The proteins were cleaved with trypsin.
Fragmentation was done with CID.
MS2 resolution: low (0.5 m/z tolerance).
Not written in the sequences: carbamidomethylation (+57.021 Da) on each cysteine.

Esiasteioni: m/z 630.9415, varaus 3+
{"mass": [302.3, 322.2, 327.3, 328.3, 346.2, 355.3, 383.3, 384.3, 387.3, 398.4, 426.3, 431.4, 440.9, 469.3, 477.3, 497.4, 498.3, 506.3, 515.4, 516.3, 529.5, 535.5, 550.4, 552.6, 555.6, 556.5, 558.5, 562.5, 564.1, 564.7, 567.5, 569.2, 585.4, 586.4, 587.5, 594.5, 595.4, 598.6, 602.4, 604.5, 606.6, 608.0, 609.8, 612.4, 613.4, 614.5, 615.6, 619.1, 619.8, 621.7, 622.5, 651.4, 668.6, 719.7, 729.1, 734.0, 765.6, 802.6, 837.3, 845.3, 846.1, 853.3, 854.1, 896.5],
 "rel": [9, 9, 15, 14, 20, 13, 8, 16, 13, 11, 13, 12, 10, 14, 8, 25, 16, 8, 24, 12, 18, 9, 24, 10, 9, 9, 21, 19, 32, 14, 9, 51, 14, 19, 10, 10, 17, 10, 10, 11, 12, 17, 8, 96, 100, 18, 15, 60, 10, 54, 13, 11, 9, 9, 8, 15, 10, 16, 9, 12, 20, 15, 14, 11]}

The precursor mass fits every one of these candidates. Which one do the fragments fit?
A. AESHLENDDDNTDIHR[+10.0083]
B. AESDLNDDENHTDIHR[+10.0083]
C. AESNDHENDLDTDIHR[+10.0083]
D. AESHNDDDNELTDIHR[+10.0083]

A; AESHLENDDDNTDIHR[+10.0083].

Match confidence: secure, 99%
Ion assignments: {"y2": 322.2, "y6++": 383.3, "b9++": 506.3, "y4": 550.4, "b10++": 564.1, "y5": 651.4, "b13++": 729.1, "y12++": 734.0, "y6": 765.6, "y13++": 802.6, "y14++": 846.1, "b15++": 854.1, "b8": 896.5}